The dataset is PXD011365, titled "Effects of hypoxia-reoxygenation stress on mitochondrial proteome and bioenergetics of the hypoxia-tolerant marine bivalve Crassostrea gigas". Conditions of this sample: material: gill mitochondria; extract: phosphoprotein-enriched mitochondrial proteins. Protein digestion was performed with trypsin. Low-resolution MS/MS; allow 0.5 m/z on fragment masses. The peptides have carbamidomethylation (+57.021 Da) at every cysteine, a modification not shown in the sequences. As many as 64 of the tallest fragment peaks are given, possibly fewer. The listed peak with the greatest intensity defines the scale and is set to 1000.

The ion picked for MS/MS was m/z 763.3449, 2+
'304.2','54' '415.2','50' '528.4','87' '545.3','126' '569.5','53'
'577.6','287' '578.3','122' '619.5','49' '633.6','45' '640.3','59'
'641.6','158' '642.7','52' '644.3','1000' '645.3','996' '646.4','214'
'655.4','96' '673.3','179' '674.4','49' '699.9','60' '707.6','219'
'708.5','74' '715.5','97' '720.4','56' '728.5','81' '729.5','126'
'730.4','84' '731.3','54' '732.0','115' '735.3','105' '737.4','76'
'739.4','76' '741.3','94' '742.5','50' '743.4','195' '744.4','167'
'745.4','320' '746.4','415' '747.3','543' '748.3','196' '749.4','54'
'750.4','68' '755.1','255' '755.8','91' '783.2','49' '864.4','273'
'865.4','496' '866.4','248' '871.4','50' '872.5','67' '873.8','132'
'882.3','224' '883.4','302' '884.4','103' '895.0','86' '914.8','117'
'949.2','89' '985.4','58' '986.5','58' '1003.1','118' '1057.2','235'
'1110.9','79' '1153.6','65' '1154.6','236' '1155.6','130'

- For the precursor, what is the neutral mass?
  The calculation (m/z − 1.00728) × 2 returns 1524.675 Da.

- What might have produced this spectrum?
  EDQPANQVPEQDR
Conf.: secure, 99%
Alternative assignments: none

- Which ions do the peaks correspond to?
  - y5, 644.3
- y6, 743.4
- y7, 871.4
- y8, 985.4
- y10, 1153.6
- y11++, 641.6
- b6, 655.4
- b7, 783.2
- b8, 882.3
- b8-H2O, 864.4
- b8-NH3, 865.4
- b8-NH3 isotope, 866.4

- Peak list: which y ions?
  y5, y6, y7, y8, y10 and y11.

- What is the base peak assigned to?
  The peak at m/z 644.3 comes from y5, that is, the last 5 residues (PEQDR), charge 1+.